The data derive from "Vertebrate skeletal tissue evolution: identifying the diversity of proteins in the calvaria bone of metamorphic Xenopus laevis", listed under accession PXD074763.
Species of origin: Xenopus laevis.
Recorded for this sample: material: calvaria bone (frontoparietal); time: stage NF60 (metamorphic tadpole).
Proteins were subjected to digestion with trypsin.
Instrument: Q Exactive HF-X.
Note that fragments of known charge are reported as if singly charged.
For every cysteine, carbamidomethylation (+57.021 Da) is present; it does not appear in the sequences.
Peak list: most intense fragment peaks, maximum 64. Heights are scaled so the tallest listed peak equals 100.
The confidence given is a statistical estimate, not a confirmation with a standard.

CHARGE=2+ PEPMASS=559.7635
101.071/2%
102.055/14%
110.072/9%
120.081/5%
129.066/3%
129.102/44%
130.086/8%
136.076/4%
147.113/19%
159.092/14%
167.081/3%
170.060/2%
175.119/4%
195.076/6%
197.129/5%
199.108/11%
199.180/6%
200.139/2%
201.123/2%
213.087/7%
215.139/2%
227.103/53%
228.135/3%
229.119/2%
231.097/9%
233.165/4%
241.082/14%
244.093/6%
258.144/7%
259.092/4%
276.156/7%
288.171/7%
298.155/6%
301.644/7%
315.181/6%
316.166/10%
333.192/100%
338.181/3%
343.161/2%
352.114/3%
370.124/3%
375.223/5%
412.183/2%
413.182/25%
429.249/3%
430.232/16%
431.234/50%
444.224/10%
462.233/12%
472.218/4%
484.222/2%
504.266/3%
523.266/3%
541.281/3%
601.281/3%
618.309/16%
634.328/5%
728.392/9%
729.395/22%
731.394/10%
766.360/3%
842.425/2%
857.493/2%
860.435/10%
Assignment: EEEINEVEK (99%)
Modifications: none
Calculated monoisotopic mass: 1117.5139 Da
Backbone bonds with an ion: 7 of 8
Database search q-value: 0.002
Observed mass: 1117.512 Da
Order not fixed by the main ion series: none
Matched peaks: 102.055 is a1, 129.102 is y1-H2O, 130.086 is y1-NH3, 147.113 is y1, 231.097 is a2, 241.082 is b2-H2O, 258.144 is y2-H2O, 259.092 is b2, 276.156 is y2, 343.161 is NEV internal, 370.124 is b3-H2O, 375.223 is y3, 504.266 is y4, 601.281 is y5-NH3, 618.309 is y5, 731.394 is y6, 842.425 is y7-H2O, 860.435 is y7